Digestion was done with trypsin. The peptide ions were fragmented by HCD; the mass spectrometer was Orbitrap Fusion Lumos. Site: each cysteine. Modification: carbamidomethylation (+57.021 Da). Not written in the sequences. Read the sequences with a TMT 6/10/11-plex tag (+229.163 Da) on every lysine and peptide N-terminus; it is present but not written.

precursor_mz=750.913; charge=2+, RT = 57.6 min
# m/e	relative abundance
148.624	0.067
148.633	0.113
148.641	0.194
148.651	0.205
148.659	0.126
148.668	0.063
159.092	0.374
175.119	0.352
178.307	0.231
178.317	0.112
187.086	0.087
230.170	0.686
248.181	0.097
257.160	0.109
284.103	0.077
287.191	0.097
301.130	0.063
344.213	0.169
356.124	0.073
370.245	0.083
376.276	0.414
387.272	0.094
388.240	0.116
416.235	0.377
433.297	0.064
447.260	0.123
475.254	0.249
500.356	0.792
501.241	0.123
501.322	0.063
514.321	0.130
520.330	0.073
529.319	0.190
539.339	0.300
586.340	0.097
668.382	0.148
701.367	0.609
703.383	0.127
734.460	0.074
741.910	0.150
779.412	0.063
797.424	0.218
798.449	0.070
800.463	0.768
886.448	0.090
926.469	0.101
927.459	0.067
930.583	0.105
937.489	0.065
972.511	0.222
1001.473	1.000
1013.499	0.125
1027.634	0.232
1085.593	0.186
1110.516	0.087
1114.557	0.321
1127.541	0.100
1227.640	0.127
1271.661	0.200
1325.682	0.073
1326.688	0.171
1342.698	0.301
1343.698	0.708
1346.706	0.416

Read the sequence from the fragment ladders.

A precursor at m/z 750.913 with charge 2+ means a neutral mass of 1499.811 Da.

Beginning at water plus a proton (19.018), read the y ions from the C-terminus:
y1 175.119: +156.101 = R
y3 387.272: +212.153 = possibly L/I + V
y4 500.356: +113.084 = L/I
y? 800.463: +300.107 = possibly H + Y, or N + W
y? 972.511: +172.048 = possibly D + G
y? 1085.593: +113.082 = L/I
MH+ - last y ion: 415.23 = possibly W, or A + D, or E + G, after taking off the terminal +229.16

Stepping through the b ions from the N-terminus, beginning from a proton (1.007):
b1 287.191: +286.184 = G with the terminal +229.16
b2 416.235: +129.044 = E
b3 529.319: +113.084 = L/I
b4 586.340: +57.021 = G
b5 701.367: +115.027 = D
b7 886.448: +185.081 = possibly A + N, or G + Q
b8 1001.473: +115.025 = D
b9 1114.557: +113.084 = L/I
b10 1227.640: +113.083 = L/I
Between the last b ion and the whole peptide (MH+ - H2O): 255.17 = possibly R + V

Joining the ladders at b 1227.640 and y 175.119: 99.07 = V

Sequence with mass gaps: GELGD[gap 185.081]DLLVR. Any L could be I.

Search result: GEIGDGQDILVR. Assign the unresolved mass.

- GQ: calculated 185.080, observed 185.081
The peptide's calculated mass is 1499.815 Da.

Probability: 99%
Marked peaks: y1 175.119, whole tag 230.170, y2-NH3 257.160, b1 287.191, y3-NH3 370.245, y3 387.272, a2 388.240, b2 416.235, y4 500.356, a3 501.322, b3 529.319, b4 586.340, b5 701.367, parent-H2O++ 741.910, y7 800.463, b7 886.448, y9 972.511, b8 1001.473, y10 1085.593, b9 1114.557, b10 1227.640